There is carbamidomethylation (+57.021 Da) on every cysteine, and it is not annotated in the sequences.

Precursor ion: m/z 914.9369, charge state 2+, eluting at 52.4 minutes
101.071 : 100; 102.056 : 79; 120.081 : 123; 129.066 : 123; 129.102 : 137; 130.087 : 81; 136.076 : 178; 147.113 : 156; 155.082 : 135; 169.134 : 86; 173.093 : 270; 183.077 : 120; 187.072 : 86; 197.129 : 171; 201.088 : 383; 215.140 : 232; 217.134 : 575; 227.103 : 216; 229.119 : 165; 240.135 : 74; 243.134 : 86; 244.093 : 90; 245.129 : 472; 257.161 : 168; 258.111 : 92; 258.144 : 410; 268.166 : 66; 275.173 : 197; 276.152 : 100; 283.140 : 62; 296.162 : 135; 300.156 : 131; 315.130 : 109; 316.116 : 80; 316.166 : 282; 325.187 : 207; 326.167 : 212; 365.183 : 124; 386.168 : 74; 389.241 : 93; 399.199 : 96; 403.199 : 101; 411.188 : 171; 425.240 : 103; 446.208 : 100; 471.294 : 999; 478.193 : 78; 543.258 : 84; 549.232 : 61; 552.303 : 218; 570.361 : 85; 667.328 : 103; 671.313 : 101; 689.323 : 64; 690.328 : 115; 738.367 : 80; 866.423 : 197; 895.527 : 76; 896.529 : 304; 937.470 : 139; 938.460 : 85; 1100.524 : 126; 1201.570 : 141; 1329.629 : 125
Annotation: 147.113 is y1; 276.152 is y2; 389.241 is y3; 552.303 is y4; 667.328 is y5; 738.367 is y6; 866.423 is y8; 937.470 is y9; 1100.524 is y10; 1201.570 is y11; 1329.629 is y13; 201.088 is b2; 129.102 is y1-H2O; 130.087 is y1-NH3; 258.144 is y2-H2O; 183.077 is b2-H2O; 296.162 is b3-H2O; 411.188 is b4-H2O; 102.056 is a1; 173.093 is a2; 244.093 is DAG internal; 258.111 is AAD internal; 300.156 is ALD internal; 315.130 is DAGA internal; 136.076 is Imm-Y
Call: EALDAGATYAGAADYIEK (confident)
Modifications: none
Formula: C80H121N19O30
From protein: Large ribosomal subunit protein uL1 (rplA, A0AA87NLR8)
Precursor neutral mass: 1827.859 Da
Stretches of unproven order: E1-A2, L3-A5, G6-A7, G11-A12

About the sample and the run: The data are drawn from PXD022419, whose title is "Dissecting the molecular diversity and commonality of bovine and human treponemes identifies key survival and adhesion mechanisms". The sample: material: cell pellet. Enzyme used for proteolysis: trypsin. Instrument | Q Exactive.